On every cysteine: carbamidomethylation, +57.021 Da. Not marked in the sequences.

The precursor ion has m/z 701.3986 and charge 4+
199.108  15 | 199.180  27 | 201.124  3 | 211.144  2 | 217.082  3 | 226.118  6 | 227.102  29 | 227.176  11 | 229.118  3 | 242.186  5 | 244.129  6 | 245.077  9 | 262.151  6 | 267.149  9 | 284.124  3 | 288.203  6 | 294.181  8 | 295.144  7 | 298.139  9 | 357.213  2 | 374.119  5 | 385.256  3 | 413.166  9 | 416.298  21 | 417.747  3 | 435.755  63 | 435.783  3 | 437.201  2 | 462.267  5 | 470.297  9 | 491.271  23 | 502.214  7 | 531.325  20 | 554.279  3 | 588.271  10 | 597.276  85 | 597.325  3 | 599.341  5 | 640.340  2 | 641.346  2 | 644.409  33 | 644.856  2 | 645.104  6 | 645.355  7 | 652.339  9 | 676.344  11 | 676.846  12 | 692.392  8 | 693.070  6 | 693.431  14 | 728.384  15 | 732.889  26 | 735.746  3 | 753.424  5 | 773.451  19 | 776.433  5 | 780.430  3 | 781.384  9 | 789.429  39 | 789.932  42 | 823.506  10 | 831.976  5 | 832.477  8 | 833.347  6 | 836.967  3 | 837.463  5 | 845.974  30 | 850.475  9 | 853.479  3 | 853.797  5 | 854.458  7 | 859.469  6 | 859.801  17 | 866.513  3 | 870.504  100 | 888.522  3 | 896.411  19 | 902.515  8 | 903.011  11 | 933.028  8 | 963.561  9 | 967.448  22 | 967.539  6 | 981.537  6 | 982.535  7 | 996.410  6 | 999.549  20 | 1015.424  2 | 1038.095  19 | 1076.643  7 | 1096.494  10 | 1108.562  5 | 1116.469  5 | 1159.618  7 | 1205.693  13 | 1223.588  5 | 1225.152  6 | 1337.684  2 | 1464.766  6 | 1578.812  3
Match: ILKDEEPITVRPADLIEPELDKIR (confidence 0.99)
Mods: none
Molecular formula: C125H212N32O40
Share of listed intensity explained: 59%
Neutral mass: 2801.565 Da
Order taken from the database: K3-D4, P7-I8, T9-D14, I23-R24
Fragment matches: int(EP-CO) (199.108), a2 (199.180), int(TV) (201.124), int(PI) (211.144), int(DE-CO) (217.082), int(EP) (227.102), b2 (227.176), int(DL) (229.118), int(LK) (242.186), int(KD) (244.129), int(DE) (245.077), int(PAD) (284.124), y2 (288.203), int(LKD) (357.213), int(DEE) (374.119), y3 (416.298), y7++ (435.755), b4 (470.297), y8-H2O++ (491.271), int(KDEE) (502.214), y4 (531.325), b5 (599.341), y5 (644.409), y22++++ (644.856), y22++++ 13C (645.104), y22++++ 13C2 (645.355), b6 (728.384), y6 (773.451), b14-H2O++ (780.430), b14++ (789.429), b14++ 13C (789.932), b15-H2O++ (836.967), b15-NH3++ (837.463), b15++ (845.974), y7-NH3 (853.479), y22+++ (859.469), y22+++ 13C (859.801), y7 (870.504), b16++ (902.515), b16++ 13C (903.011), y16++ (933.028), y8-H2O (981.537), y8-H2O 13C (982.535), y8 (999.549), y18++ (1038.095)

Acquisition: Recorded for this sample: organism: SEM1b microbial consortium (Ruminiclostridium thermocellum, Coprothermobacter proteolyticus, Methanothermobacter thermautotrophicus and others); material: cells from culture; medium: spruce cellulose medium; time: 13 h. Digestion was done with trypsin. Fragmentation by HCD; spectra measured on Q Exactive.